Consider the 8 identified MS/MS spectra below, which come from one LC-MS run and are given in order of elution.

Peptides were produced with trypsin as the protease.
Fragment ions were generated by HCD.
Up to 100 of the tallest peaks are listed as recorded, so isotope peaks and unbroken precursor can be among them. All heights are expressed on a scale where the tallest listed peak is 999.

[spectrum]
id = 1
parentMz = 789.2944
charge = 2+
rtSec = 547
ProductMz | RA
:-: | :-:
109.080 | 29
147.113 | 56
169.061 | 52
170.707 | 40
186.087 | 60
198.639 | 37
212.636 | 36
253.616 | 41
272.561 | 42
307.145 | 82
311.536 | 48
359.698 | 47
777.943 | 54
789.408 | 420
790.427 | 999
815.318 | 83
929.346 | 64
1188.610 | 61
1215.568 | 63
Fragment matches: y1 at 147.113; y2 at 307.145; y6 at 815.318; b2 at 186.087; b2-NH3 at 169.061
Peptide call: GQTC[Carbamidomethyl]DSNGQC[Carbamidomethyl]YC[Carbamidomethyl]K
Estimated probability: 90%
Mass error: +2.4 ppm
Backbone bonds with an ion: 4 of 12
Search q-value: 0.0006

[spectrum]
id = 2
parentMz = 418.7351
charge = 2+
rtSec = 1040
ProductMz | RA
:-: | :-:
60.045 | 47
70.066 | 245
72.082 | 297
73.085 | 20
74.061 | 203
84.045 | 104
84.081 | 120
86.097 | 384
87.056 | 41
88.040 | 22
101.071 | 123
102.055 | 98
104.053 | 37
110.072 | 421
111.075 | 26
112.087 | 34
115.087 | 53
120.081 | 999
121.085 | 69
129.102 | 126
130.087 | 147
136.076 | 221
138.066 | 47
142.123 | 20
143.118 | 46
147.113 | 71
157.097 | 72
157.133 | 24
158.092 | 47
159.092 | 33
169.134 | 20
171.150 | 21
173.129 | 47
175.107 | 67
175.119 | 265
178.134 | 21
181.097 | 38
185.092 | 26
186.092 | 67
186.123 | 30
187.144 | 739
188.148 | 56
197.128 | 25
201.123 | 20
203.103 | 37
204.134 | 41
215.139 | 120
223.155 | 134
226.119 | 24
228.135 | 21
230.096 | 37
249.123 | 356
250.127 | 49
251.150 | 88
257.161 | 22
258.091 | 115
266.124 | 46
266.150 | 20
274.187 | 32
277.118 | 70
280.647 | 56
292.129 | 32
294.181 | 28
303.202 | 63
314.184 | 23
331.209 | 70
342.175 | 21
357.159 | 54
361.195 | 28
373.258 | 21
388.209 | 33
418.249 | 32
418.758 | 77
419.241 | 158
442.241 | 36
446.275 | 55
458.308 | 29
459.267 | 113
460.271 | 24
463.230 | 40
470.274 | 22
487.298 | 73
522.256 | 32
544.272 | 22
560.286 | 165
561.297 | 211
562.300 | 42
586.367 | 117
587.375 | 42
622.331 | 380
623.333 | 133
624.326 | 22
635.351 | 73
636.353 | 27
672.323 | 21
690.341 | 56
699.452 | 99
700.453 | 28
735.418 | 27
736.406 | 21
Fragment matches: y1 at 175.119; y2 at 274.187; y3 at 331.209; y4 at 459.267; y5 at 622.331; y6 at 735.418; b2 at 215.139; y1-NH3 at 158.092; y2-NH3 at 257.161; y3-NH3 at 314.184; y4-NH3 at 442.241; b2-H2O at 197.128; a1 at 74.061; a2 at 187.144; immonium V at 72.082; immonium Q-NH3 at 84.045; immonium L/I at 86.097; immonium Q at 101.071; immonium R-NH3 at 112.087; immonium Y at 136.076; immonium V isotope at 73.085; a2 isotope at 188.148; y4 isotope at 460.271; y5 isotope at 623.333
Peptide call: TLYQGVR
Estimated probability: 99%
Mass error: +0.5 ppm
Backbone bonds with an ion: 6 of 6
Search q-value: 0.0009

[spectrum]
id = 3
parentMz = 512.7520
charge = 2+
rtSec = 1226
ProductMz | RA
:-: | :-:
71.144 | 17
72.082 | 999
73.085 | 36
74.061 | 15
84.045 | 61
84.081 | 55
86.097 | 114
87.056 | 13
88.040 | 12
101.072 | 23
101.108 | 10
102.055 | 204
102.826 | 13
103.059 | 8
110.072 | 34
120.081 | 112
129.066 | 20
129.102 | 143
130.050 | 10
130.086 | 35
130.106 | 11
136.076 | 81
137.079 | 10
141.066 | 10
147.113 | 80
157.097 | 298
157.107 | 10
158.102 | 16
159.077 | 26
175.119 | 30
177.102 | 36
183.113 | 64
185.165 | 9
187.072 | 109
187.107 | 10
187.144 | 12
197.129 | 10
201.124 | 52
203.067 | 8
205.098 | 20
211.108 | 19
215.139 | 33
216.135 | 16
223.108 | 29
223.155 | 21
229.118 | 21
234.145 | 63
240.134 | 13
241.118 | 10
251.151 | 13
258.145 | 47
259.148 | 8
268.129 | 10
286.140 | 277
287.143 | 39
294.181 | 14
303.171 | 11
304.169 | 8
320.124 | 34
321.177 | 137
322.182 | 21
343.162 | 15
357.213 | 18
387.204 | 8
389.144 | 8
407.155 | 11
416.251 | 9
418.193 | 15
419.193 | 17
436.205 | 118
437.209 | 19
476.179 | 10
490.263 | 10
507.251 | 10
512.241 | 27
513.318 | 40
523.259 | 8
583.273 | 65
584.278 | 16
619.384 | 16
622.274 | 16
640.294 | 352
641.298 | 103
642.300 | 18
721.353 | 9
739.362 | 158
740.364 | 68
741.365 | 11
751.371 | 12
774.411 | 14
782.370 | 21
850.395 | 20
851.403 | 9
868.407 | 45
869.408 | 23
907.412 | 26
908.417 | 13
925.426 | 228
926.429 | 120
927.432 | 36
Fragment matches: y1 at 147.113; y2 at 234.145; y3 at 321.177; y4 at 436.205; y5 at 583.273; y6 at 640.294; y7 at 739.362; y8 at 868.407; y9 at 925.426; b2 at 157.097; b3 at 286.140; y1-NH3 at 130.086; y2-H2O at 216.135; y4-H2O at 418.193; y7-H2O at 721.353; y8-H2O at 850.395; y9-H2O at 907.412; b3-H2O at 268.129; a2 at 129.102; a3 at 258.145; internal-GE-CO at 159.077; internal-GF-CO at 177.102; internal-GE at 187.072; internal-EV-CO at 201.124; internal-DS at 203.067; internal-GF at 205.098; internal-EV-H2O at 211.108; internal-EV at 229.118; internal-GFD at 320.124; internal-GEVG at 343.162; internal-GFDS at 407.155; internal-VGFD at 419.193; immonium V at 72.082; immonium E-H2O at 84.045; immonium K-NH3 at 84.081; immonium D at 88.040; immonium K at 101.108; immonium E at 102.055; immonium F at 120.081; immonium V isotope at 73.085; immonium E isotope at 103.059; a2 isotope at 130.106; b2 isotope at 158.102; a3 isotope at 259.148; b3 isotope at 287.143; y3 isotope at 322.182; y4 isotope at 437.209; y5 isotope at 584.278; y6 isotope at 641.298; y6 2nd isotope at 642.300; y7 isotope at 740.364; y7 2nd isotope at 741.365; y8-H2O isotope at 851.403; y8 isotope at 869.408; y9-H2O isotope at 908.417; y9 isotope at 926.429; y9 2nd isotope at 927.432
Peptide call: VGEVGFDSSK
Estimated probability: 99%
Mass error: +2.1 ppm
Backbone bonds with an ion: 9 of 9
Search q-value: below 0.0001

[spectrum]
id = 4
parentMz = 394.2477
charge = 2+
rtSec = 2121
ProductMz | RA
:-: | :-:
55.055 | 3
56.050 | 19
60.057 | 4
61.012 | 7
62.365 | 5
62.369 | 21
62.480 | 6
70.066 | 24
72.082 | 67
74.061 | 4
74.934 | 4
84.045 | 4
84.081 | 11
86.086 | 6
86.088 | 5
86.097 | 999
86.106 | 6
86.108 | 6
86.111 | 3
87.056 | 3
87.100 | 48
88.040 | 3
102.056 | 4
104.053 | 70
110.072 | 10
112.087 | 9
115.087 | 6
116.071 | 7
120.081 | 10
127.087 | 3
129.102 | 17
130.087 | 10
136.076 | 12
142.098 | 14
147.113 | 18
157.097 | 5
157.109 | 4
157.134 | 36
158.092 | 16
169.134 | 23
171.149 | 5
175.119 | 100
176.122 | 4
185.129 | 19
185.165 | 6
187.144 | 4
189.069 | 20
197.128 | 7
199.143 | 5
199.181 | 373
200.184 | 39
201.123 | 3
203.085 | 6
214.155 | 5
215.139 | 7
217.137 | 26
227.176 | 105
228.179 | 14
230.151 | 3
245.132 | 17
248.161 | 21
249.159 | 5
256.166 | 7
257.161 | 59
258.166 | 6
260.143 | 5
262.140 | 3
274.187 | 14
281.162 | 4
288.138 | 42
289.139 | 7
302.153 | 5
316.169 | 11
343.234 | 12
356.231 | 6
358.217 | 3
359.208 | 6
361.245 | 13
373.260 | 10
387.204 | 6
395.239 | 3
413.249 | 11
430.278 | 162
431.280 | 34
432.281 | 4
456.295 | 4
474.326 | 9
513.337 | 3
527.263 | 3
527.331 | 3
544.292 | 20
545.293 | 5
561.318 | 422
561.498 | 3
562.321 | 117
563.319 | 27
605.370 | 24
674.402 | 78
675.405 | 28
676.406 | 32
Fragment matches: y1 at 175.119; y2 at 274.187; y3 at 373.260; y4 at 430.278; y5 at 561.318; y5++ at 281.162; y6 at 674.402; b2 at 227.176; b3 at 358.217; y1-H2O at 157.109; y1-NH3 at 158.092; y2-NH3 at 257.161; y3-NH3 at 356.231; y4-NH3 at 413.249; y5-NH3 at 544.292; a2 at 199.181; internal-GV-CO at 129.102; internal-GV at 157.097; internal-VV-CO at 171.149; internal-MG at 189.069; internal-VV at 199.143; internal-LM-CO at 217.137; internal-LM at 245.132; internal-GVV at 256.166; internal-MGV at 288.138; internal-LMG at 302.153; internal-MGVV at 387.204; immonium V at 72.082; immonium L/I at 86.097; immonium M at 104.053; immonium R-NH3 at 112.087; y1 isotope at 176.122; a2 isotope at 200.184; b2 isotope at 228.179; y2-NH3 isotope at 258.166; internal-MGV isotope at 289.139; y4 isotope at 431.280; y4 2nd isotope at 432.281; y5-NH3 isotope at 545.293; y5 isotope at 562.321; y5 2nd isotope at 563.319; y6 isotope at 675.405
Peptide call: LLMGVVR
Estimated probability: 99%
Mass error: +2.9 ppm
Backbone bonds with an ion: 6 of 6
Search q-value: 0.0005

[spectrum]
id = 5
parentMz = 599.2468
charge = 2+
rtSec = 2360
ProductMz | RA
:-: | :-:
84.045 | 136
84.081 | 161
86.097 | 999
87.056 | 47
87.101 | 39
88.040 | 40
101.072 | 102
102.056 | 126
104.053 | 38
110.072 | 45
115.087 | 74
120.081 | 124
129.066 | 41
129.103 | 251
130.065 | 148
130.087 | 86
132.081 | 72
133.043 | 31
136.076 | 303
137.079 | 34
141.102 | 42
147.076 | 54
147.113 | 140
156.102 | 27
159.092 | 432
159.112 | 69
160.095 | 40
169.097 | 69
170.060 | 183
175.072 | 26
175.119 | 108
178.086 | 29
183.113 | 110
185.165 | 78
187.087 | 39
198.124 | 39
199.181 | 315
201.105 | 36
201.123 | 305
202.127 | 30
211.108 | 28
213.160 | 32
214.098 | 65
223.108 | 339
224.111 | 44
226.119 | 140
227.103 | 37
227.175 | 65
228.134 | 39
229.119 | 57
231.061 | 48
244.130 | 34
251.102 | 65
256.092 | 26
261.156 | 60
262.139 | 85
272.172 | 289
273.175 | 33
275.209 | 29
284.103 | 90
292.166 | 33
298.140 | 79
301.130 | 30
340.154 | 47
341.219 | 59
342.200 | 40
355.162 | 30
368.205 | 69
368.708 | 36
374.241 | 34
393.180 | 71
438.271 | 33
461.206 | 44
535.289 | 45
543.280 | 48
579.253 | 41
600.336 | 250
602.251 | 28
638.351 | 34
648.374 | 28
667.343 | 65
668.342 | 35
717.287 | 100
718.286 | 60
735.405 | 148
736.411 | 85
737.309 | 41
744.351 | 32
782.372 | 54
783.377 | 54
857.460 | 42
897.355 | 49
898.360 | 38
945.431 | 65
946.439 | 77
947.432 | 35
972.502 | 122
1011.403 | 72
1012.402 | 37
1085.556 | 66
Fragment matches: y1 at 147.113; y2 at 262.139; y3 at 393.180; y4 at 579.253; y7 at 897.355; y8 at 1011.403; b2 at 301.130; y1-H2O at 129.103; y1-NH3 at 130.087; y2-H2O at 244.130; b2-NH3 at 284.103; immonium K-NH3 at 84.081; immonium N at 87.056; immonium D at 88.040; immonium M at 104.053; immonium C(cam) at 133.043; immonium W at 159.092; immonium W isotope at 160.095; y7 isotope at 898.360; y8 isotope at 1012.402
Peptide call: WNC[Carbamidomethyl]GTWMDK
Estimated probability: 90%
Mass error: +4.0 ppm
Backbone bonds with an ion: 6 of 8
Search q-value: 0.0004
Likely also present: LIDASVPELNK (2+, m/z 599.84): b2 at 227.175; y2 at 261.156; b3 at 342.200; y3 at 374.241; y5 at 600.336; y9 at 972.502

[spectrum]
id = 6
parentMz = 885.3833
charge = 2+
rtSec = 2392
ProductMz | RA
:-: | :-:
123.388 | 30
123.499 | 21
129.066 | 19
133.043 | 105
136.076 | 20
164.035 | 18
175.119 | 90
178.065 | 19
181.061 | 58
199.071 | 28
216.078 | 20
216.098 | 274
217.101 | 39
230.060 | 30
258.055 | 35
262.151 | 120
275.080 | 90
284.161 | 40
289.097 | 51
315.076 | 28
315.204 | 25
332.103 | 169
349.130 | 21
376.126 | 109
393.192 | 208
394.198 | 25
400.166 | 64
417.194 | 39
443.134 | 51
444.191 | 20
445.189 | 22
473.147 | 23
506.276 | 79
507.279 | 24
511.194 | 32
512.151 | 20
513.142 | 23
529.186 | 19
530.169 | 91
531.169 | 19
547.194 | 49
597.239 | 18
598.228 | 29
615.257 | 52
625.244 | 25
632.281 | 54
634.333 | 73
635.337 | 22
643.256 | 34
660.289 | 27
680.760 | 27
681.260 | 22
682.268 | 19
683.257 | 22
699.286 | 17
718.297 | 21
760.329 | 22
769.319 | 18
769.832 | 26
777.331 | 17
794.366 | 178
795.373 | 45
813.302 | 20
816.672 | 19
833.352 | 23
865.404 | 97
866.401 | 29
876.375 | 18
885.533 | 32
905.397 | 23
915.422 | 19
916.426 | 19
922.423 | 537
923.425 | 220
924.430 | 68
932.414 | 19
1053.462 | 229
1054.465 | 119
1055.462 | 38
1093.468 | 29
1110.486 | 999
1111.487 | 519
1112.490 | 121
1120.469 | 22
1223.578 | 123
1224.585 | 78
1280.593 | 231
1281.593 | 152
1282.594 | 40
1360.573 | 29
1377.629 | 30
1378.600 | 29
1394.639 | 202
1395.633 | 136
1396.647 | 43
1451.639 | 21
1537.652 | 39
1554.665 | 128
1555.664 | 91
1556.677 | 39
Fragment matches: y1 at 175.119; y2 at 262.151; y3 at 393.192; y4 at 506.276; y5 at 634.333; y6 at 794.366; y7 at 865.404; y8 at 922.423; y9 at 1053.462; y10 at 1110.486; y11 at 1223.578; y12 at 1280.593; y13 at 1394.639; y14 at 1554.665; b2 at 216.098; b3 at 376.126; b5 at 547.194; y8-NH3 at 905.397; y10-NH3 at 1093.468; y12-NH3++ at 632.281; y14-NH3 at 1537.652; y14-NH3++ at 769.319; y15-NH3++ at 833.352; b2-NH3 at 199.071; b4-NH3 at 473.147; b5-H2O at 529.186; b5-NH3 at 530.169; b6-NH3 at 643.256; b7-H2O at 699.286; precursor-H2O++ at 876.375; internal-GA at 129.066; internal-C[Carbamidomethyl]N at 275.080; internal-QC[Carbamidomethyl] at 289.097; internal-C[Carbamidomethyl]NG at 332.103; internal-C[Carbamidomethyl]NGL at 445.189; immonium C(cam) at 133.043; b2 isotope at 217.101; y3 isotope at 394.198; y4 isotope at 507.279; b5-NH3 isotope at 531.169; y5 isotope at 635.337; y6 isotope at 795.373; y7 isotope at 866.401; y8 isotope at 923.425; y8 2nd isotope at 924.430; y9 isotope at 1054.465; y9 2nd isotope at 1055.462; y10 isotope at 1111.487; y10 2nd isotope at 1112.490; y11 isotope at 1224.585; y12 isotope at 1281.593; y12 2nd isotope at 1282.594; y13 isotope at 1395.633; y13 2nd isotope at 1396.647; y14 isotope at 1555.664; y14 2nd isotope at 1556.677
Peptide call: SQC[Carbamidomethyl]NGLGMGAC[Carbamidomethyl]QIMSR
Estimated probability: 99%
Mass error: +2.4 ppm
Backbone bonds with an ion: 14 of 15
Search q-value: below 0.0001

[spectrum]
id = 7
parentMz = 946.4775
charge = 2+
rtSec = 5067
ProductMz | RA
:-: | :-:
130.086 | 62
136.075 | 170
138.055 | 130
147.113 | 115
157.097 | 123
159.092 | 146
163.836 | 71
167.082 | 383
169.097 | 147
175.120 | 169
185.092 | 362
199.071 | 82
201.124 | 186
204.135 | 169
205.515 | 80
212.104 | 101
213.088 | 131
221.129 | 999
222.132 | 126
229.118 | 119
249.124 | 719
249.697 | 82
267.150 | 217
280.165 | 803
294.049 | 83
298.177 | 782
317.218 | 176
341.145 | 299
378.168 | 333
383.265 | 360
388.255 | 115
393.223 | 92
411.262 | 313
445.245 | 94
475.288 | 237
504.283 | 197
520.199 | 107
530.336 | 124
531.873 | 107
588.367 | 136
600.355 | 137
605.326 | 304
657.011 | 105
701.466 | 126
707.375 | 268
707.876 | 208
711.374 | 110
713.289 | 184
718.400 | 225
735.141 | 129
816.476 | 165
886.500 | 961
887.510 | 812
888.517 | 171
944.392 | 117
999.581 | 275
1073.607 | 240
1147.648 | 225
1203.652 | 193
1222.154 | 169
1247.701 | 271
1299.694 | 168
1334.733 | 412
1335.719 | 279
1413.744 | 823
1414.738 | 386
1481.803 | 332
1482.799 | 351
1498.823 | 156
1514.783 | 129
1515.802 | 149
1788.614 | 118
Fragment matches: y1 at 147.113; y2 at 204.135; y3 at 317.218; y4 at 388.255; y5 at 475.288; y6 at 588.367; y7 at 701.466; y8 at 816.476; y10 at 1073.607; y13 at 1413.744; y13++ at 707.375; y14 at 1514.783; b2 at 249.124; b3 at 378.168; y1-NH3 at 130.086; a2 at 221.129; internal-PNE at 341.145; internal-PNEWAD at 713.289; immonium W at 159.092; a2 isotope at 222.132; y13++ isotope at 707.876; y13 isotope at 1414.738
Peptide call: TFETPNEWADLISALGK
Estimated probability: 99%
Mass error: +2.2 ppm
Backbone bonds with an ion: 12 of 16
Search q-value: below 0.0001

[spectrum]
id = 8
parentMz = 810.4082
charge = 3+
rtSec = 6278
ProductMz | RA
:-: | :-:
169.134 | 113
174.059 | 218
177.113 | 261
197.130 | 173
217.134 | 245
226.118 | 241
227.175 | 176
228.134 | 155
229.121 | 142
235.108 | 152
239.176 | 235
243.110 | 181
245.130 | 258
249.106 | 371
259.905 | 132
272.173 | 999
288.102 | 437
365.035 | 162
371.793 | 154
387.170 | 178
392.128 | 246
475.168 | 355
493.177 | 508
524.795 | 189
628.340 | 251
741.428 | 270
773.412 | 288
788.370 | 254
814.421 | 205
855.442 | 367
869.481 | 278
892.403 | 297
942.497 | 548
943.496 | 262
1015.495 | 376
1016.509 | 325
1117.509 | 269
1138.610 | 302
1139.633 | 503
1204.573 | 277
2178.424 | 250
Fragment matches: y8 at 892.403; y10 at 1117.509; b1 at 174.059; b2 at 288.102; b3 at 387.170; b7 at 855.442
Peptide call: [Acetyl]-MNVIQNLLSAVSPQPDGDFVDK
Estimated probability: 90%
Mass error: +3.4 ppm
Backbone bonds with an ion: 6 of 21
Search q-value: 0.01